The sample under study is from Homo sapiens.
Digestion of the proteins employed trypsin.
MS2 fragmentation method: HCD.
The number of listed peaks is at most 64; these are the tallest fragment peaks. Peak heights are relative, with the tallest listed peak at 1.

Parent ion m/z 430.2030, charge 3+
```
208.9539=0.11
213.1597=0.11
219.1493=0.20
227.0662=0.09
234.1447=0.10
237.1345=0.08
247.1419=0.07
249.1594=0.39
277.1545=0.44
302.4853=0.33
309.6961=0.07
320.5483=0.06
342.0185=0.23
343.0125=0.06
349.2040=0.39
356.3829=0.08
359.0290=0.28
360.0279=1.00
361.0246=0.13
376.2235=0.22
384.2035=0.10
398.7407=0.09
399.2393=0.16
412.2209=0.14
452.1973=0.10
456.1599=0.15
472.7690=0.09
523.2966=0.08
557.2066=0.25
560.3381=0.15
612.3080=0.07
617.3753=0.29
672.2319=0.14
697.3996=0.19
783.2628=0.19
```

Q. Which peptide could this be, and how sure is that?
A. YIVLQDTC(cys)SK, probability 90%

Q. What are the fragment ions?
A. 234.1447 [y2] | 456.1599 [y3] | 557.2066 [y4] | 672.2319 [y5] | 277.1545 [b2] | 376.2235 [b3] | 783.2628 [y6-NH3] | 249.1594 [a2]

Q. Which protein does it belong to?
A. Collagen alpha-2(V) chain (COL5A2, P05997), residues 1443 to 1452.

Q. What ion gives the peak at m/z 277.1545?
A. The peak at m/z 277.1545 is the ion b2, which here means the first 2 residues (YI), charge 1+.

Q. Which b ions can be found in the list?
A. b2 and b3.

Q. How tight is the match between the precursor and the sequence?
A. Error +2.5 ppm vs. calculated m/z 430.2019.